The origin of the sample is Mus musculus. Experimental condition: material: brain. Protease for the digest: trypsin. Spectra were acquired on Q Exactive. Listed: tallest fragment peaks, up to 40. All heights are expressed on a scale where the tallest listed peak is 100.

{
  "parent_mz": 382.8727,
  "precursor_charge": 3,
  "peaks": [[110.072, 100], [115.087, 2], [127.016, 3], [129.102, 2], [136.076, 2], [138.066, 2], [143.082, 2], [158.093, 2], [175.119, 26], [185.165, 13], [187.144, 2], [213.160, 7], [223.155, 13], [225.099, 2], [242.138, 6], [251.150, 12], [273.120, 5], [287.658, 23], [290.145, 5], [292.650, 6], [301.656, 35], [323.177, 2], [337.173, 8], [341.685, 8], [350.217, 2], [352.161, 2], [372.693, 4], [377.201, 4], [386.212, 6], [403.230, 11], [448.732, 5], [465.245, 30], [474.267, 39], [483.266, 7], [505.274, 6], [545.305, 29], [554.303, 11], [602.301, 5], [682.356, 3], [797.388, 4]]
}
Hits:
1) HLVDHAAIDR | 99%
PTMs: none | Formula: C49H79N17O15 | Organism: Mus musculus | Measured neutral mass: 1145.596 Da | Order not shown by the fragments: none
Ion assignments: y1+ = 175.119; y2+ = 290.145; y3+ = 403.230; y4+ = 474.267; y5+ = 545.305; y6+ = 682.356; y6++ = 341.685; y7+ = 797.388; y8++ = 448.732; y9++ = 505.274; b2+ = 251.150; b3+ = 350.217; b4+ = 465.245; b5+ = 602.301; b5++ = 301.656; b6++ = 337.173; b7++ = 372.693; y1-NH3+ = 158.093; y2-NH3+ = 273.120; b5-H2O++ = 292.650; a2+ = 223.155; internal AA-CO = 115.087; internal AA = 143.082; internal LV-CO = 185.165; internal LV = 213.160; internal VDH = 352.161; imm. H = 110.072